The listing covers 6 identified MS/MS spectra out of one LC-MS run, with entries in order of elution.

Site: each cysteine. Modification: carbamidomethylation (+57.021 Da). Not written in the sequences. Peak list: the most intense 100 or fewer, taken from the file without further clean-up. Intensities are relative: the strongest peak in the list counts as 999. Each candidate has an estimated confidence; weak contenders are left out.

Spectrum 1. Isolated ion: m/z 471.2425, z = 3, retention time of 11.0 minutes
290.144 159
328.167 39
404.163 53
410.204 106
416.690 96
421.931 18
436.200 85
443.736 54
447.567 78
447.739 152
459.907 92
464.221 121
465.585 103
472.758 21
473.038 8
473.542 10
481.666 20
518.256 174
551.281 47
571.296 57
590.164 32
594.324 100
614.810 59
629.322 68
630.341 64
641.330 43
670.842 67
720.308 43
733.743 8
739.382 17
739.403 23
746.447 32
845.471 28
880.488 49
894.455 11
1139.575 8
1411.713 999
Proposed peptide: ALDKLTDHVEDR (0.90)
Formula: C59H98N18O22
Precursor error: -3.3 ppm
Backbone bonds with an ion: 5 of 11
Order taken from the database: L2-L5, T6-D7, V9-E10, D11-R12
What each peak is: 290.14 = y2; 328.17 = y5++; 436.20 = y7++; 447.57 = y11+++; 447.74 = b8++; 518.26 = y4; 670.84 = y11++; 739.40 = b7-H2O; 894.46 = b8; 1411.71 = precursor

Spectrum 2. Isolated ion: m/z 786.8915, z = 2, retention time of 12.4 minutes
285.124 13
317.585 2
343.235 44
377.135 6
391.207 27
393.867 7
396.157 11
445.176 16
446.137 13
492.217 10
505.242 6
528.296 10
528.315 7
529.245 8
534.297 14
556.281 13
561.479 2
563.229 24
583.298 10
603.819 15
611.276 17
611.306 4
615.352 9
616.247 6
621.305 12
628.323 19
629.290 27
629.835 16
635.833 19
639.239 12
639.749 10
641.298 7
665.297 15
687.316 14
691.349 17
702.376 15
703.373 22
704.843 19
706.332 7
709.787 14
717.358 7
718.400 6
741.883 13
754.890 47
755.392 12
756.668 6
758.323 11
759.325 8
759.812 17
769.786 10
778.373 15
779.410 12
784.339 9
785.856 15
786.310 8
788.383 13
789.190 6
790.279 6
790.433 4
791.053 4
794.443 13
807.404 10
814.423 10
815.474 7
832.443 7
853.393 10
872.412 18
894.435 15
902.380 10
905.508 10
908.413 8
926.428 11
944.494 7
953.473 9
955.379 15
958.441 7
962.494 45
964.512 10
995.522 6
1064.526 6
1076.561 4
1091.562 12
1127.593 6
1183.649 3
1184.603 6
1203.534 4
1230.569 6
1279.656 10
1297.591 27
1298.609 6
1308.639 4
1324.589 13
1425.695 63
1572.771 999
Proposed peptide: FKDGYM[Oxidation]ISSGQPVK (0.90)
Formula: C70H109N17O22S
Precursor error: +1.9 ppm
Backbone bonds with an ion: 8 of 13
Order taken from the database: D3-Y5, G10-Q11, P12-K14
What each peak is: 343.24 = y3; 528.32 = y5; 611.28 = b5; 615.35 = y6; 702.38 = y7; 704.84 = b13-H2O++; 754.89 = precursor-CH4SO++; 755.39 = precursor-CH4SO++ isotope; 758.32 = b6; 759.33 = b6 isotope; 778.37 = precursor-NH3++; 807.40 = b7-CH4SO; 815.47 = y8; 853.39 = b7-H2O; 894.44 = b8-CH4SO; 944.49 = y9-H2O; 958.44 = b8; 962.49 = y9; 1297.59 = y12; 1425.70 = y13; 1572.77 = precursor

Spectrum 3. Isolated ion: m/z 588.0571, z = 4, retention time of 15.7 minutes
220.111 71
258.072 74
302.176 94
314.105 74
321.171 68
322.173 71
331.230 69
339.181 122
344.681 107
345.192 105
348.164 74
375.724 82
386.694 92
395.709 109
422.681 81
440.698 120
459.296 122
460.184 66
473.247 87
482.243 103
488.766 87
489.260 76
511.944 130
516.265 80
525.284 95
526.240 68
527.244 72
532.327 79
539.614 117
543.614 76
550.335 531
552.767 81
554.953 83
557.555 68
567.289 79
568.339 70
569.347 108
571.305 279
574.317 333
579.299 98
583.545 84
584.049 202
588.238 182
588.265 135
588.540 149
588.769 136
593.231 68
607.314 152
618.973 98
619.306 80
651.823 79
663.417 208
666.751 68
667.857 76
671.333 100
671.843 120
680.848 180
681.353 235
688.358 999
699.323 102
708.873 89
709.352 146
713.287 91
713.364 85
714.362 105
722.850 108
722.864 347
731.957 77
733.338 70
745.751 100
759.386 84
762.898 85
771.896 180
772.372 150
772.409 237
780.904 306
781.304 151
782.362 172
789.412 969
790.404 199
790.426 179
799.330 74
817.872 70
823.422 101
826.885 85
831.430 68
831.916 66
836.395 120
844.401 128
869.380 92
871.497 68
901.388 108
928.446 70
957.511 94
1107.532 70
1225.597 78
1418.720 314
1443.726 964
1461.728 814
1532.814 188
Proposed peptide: VHTVLISTQHDETVTNDQIAK (0.99)
Formula: C100H165N29O36
Precursor error: +0.9 ppm
Backbone bonds with an ion: 10 of 20
Order taken from the database: V1-L5, T8-E12, I19-K21
What each peak is: 331.23 = y3; 344.68 = y6++; 375.72 = b7++; 386.69 = y7-NH3++; 459.30 = y4; 532.33 = b5-H2O; 550.34 = b5; 574.32 = y5; 583.55 = precursor-H2O++++; 607.31 = b11-H2O++; 663.42 = b6; 671.33 = y6-NH3; 671.84 = b12-H2O++; 680.85 = b12++; 681.35 = b12++ isotope; 688.36 = y6; 722.85 = b13-NH3++; 771.90 = b14-H2O++; 772.37 = y7-NH3; 780.90 = b14++; 789.41 = y7; 831.43 = b15++; 1443.73 = b13-H2O; 1461.73 = b13

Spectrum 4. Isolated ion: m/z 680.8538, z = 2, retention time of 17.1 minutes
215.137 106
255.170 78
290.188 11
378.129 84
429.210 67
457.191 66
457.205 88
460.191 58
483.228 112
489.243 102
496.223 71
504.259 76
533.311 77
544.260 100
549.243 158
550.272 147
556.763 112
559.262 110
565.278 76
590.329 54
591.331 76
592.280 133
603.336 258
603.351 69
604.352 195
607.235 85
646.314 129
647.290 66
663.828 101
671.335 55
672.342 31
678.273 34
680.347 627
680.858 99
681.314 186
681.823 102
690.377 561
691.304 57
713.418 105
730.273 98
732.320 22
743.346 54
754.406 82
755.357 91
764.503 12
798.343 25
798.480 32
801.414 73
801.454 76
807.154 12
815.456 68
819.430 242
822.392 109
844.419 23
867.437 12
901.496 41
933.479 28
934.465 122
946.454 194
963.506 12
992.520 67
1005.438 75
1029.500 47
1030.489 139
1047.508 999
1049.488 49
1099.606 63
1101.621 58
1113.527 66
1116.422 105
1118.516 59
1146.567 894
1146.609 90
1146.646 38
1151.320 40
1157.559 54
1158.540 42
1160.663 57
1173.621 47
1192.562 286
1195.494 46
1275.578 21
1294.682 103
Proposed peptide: TIVNNESSDIIR (0.99)
Formula: C56H97N17O22
Precursor error: -4.7 ppm
Backbone bonds with an ion: 6 of 11
Order taken from the database: T1-I2, S8-R12
What each peak is: 215.14 = b2; 457.21 = VNNE internal; 565.28 = y10-NH3++; 603.35 = y5; 671.34 = b6; 672.34 = b6 isotope; 680.86 = precursor++; 690.38 = y6; 801.41 = y7-H2O; 819.43 = y7; 933.48 = y8; 1029.50 = y9-H2O; 1030.49 = y9-NH3; 1047.51 = y9; 1146.57 = y10

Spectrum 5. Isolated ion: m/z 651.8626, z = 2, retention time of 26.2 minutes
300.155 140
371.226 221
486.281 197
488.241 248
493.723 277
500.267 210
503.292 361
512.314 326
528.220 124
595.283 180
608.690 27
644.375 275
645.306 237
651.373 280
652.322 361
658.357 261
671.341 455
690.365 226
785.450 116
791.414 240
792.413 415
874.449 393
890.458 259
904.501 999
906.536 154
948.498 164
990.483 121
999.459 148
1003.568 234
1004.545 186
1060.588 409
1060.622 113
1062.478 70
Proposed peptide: IEGVITESDVLK (0.90)
Formula: C57H99N13O21
Precursor error: +2.1 ppm
Backbone bonds with an ion: 5 of 11
Order taken from the database: I1-E2, E7-K12
What each peak is: 300.16 = b3; 371.23 = GVIT internal; 690.37 = y6; 791.41 = y7; 904.50 = y8; 1003.57 = y9; 1060.59 = y10

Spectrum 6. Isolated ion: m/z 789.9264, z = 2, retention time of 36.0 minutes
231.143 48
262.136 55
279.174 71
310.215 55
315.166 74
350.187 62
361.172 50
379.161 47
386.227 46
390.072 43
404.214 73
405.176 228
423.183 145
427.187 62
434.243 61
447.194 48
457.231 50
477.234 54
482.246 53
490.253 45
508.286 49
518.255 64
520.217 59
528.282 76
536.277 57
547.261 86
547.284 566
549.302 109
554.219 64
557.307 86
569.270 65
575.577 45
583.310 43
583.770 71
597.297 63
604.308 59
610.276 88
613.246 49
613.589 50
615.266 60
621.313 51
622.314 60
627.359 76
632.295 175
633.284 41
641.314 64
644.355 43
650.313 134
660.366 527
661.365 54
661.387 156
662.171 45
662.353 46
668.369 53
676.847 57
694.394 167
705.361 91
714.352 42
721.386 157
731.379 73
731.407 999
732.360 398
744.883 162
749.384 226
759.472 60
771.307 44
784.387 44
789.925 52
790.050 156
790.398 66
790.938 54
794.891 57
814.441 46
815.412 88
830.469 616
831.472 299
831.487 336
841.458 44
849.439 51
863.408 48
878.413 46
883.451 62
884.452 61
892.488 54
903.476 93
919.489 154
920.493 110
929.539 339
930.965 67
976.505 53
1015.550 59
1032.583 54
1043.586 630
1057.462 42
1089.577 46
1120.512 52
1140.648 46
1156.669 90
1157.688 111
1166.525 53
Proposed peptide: SSTFLNVVAIGGTGAGK (0.99)
Formula: C69H115N19O23
Precursor error: -1.9 ppm
Backbone bonds with an ion: 8 of 16
Order taken from the database: S1-F4, G12-K17
What each peak is: 315.17 = y4-NH3; 405.18 = b4-H2O; 423.18 = b4; 490.25 = y6; 518.26 = b5-H2O; 536.28 = b5; 547.28 = y7; 632.30 = b6-H2O; 633.28 = b6-NH3; 650.31 = b6; 660.37 = y8; 661.37 = y8 isotope; 694.39 = y15-NH3++; 721.39 = a7; 731.38 = b7-H2O; 731.41 = y9; 732.36 = b7-NH3; 749.38 = b7; 789.93 = precursor++; 830.47 = y10; 831.47 = y10 isotope; 919.49 = b9; 920.49 = b9 isotope; 929.54 = y11; 1015.55 = b10-NH3; 1032.58 = b10; 1043.59 = y12; 1089.58 = b11; 1156.67 = y13

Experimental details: Sample from Nicotiana benthamiana. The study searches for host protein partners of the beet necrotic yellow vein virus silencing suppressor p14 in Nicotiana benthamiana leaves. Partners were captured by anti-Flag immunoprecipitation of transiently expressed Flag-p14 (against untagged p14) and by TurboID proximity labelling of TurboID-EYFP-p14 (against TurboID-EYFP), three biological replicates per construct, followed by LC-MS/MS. Conditions of this sample: material: leaf; treatment: TurboID-EYFP-p14 (bait); extract: streptavidin enrichment of biotinylated proteins; dose: 200 µM biotin; time: 40 h post-infiltration plus 6 h biotin; method: timsTOF Pro 2, DDA. Digestion enzyme: trypsin.